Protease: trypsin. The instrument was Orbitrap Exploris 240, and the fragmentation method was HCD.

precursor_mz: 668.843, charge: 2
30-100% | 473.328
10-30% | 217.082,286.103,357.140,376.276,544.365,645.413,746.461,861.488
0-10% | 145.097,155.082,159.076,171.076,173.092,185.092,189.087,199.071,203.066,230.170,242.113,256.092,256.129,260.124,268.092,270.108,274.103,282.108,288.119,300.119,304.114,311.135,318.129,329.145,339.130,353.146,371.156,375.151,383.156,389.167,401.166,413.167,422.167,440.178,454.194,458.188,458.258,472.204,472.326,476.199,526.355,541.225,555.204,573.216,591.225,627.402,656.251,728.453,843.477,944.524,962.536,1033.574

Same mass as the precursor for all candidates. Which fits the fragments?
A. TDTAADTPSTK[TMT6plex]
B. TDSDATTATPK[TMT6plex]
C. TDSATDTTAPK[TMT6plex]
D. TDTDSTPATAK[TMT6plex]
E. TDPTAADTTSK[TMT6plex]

TDSATDTTAPK[TMT6plex], listed as C.

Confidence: 99%
Peak labels:
y2	473.328
y3	544.365
b2	217.082
y4	645.413
y1	376.276
y5	746.461
b3-H2O	286.103
y6	861.488
b4-H2O	357.140
intact tag	230.170
b3	304.114
y7	962.536
int(TDT-H2O)	300.119
a2	189.087
b4	375.151
int(SA)	159.076
b5-H2O	458.188
int(DSA-H2O)	256.092
int(TDT)	318.129
int(SAT-H2O)	242.113
int(SAT)	260.124
b2-H2O	199.071
int(AT)	173.092
b6-H2O	573.216
int(DS)	203.066
y6-H2O	843.477
int(AT-CO)	145.097
y7-H2O	944.524
b5	476.199
y3-H2O	526.355
y5-H2O	728.453
int(ATD-H2O)	270.108
b6	591.225
int(DSA)	274.103
y4-H2O	627.402
int(ATD)	288.119
int(ATDT)	389.167
y8	1033.574
int(AT-H2O)	155.082